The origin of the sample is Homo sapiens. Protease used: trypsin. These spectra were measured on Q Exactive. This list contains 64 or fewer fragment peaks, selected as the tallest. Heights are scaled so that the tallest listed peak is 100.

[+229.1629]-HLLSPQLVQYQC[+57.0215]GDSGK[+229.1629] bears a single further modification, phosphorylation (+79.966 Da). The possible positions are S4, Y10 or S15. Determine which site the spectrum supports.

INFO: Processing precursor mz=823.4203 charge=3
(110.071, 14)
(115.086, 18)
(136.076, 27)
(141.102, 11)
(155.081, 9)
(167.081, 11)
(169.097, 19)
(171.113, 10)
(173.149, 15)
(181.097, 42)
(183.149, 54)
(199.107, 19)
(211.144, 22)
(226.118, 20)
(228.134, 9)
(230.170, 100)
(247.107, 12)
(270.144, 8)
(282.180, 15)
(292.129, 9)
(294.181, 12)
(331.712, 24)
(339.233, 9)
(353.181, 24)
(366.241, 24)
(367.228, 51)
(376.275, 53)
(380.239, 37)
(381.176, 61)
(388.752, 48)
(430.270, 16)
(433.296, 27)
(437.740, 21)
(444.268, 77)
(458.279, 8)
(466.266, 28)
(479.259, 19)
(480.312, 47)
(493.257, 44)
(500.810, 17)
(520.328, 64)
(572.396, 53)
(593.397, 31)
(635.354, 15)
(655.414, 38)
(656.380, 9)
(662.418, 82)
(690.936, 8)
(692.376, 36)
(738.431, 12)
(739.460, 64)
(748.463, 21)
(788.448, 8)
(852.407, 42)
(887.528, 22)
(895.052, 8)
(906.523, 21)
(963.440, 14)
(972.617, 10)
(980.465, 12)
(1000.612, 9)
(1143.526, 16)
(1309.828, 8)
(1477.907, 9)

Evidence: b6²⁺ at 493.257 and y8 at 1143.526. Fits S4. Does not fit Y10. b6²⁺ at 493.257, y3 at 520.328 and y6 at 852.407 can be matched with the modification on S4, but not with it on S15. The modification is placed on S4, which gives [+229.1629]-HLLS[+79.9663]PQLVQYQC[+57.0215]GDSGK[+229.1629].

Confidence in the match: near certain
Interpreted peaks:
ion	m/z
imm H	110.071
imm Y	136.076
PQ internal	226.118
VQ internal	228.134
tag ion	230.170
QY internal	292.129
b4-H3PO4²⁺	331.712
a1	339.233
b1	367.228
y1	376.275
b5-H3PO4²⁺	380.239
y2	433.296
b6-H3PO4²⁺	444.268
b2	480.312
b6²⁺	493.257
b7-H3PO4²⁺	500.810
y3	520.328
b3	593.397
y4	635.354
b4-H3PO4	662.418
y5	692.376
y6	852.407
b6-H3PO4	887.528
y7-NH3	963.440
y7	980.465
b7-H3PO4	1000.612
y8	1143.526